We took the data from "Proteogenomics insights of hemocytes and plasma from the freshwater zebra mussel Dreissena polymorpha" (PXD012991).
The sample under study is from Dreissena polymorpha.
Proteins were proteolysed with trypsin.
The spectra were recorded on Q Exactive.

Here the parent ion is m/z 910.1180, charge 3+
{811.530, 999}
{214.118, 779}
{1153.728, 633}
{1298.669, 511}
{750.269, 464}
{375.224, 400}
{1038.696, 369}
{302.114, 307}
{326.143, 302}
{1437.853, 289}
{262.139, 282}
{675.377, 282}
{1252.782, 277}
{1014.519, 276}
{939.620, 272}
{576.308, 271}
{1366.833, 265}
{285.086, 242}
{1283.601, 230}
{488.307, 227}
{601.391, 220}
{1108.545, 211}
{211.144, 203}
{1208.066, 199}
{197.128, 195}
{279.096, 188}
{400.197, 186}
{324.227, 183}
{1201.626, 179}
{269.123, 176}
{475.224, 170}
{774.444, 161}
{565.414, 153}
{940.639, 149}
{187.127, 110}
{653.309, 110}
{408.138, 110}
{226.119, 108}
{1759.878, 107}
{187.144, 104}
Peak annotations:
262.14 → y2 +DK
375.22 → y3 +L
488.31 → y4 +L
601.39 → y5 +L
811.53 → y7 +PI
939.62 → y8 +K
1038.70 → y9 +V
1153.73 → y10 +D
1252.78 → y11 +V
1366.83 → y12 +N
1437.85 → y13 +A
1014.52 → y18^2+
214.12 → b2 +NV
400.20 → b3 +W
211.14 → int. PI
302.11 → int. WD
324.23 → int. PIL
Putative peptide: NVWDWGEDC[Carbamidomethyl]EANVDVKPILLLDK [high]
Modifications: carbamidomethylation on C9
Calculated mass: 2727.3214 Da
Cleavages seen: 14 of 22
Protein match: Mannosylglycerate hydrolase MGH1-like glycoside hydrolase domain-containing protein (DPMN_008827, A0A9D4MVV2)
Residues: 207-229
Order not shown by the fragments: N1-V2, D4-W5, G6-E10, P17-I18, D22-K23